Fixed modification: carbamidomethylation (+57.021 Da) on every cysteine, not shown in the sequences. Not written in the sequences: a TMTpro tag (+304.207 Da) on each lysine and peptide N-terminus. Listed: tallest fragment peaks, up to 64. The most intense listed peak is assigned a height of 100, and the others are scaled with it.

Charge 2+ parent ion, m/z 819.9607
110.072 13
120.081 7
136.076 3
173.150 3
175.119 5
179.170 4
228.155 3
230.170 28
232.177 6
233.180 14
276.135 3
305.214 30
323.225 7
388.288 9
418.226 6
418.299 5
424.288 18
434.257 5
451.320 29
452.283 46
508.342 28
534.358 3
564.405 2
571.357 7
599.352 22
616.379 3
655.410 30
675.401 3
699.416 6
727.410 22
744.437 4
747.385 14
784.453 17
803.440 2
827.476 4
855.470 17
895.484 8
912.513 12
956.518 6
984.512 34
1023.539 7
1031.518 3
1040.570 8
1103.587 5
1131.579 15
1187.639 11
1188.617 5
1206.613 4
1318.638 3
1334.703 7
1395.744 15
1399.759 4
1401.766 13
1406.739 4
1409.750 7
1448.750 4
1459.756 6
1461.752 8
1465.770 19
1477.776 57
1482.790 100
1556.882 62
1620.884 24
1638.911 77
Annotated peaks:
mz,ion
451.320,y1 +K
508.342,y2 +G
655.410,y3 +F
784.453,y4 +E
912.513,y5 +Q
1040.570,y6 +Q
1187.639,y7 +F
452.283,b1 +F
599.352,b2 +F
727.410,b3 +Q
855.470,b4 +Q
984.512,b5 +E
1131.579,b6 +F
895.484,y5-NH3
1023.539,y6-NH3
424.288,a1
571.357,a2
699.416,a3
827.476,a4
956.518,a5
1103.587,a6
1638.911,prec
120.081,imm(F)
305.214,intact tag
Candidate peptides:
#1 FFQQEFGK [99%]
Theoretical neutral mass: 1637.9063 Da; Backbone bonds with an ion: 7 of 7; Source protein: Alpha-mannosidase 2C1 (MAN2C1, A0A9F2WJK7); Position in protein: 362-369; Residues the ladder does not order: none

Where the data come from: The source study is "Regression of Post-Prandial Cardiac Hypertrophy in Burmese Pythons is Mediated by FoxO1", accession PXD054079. The analysed material came from Python bivittatus. The sample: material: heart ventricle tissue; mixed: pooled feeding timepoints (TMT multiplex). Proteolysis: trypsin. These spectra were measured on Q Exactive HF-X. Fragment peaks have been charge-reduced to 1+ wherever their charge could be determined.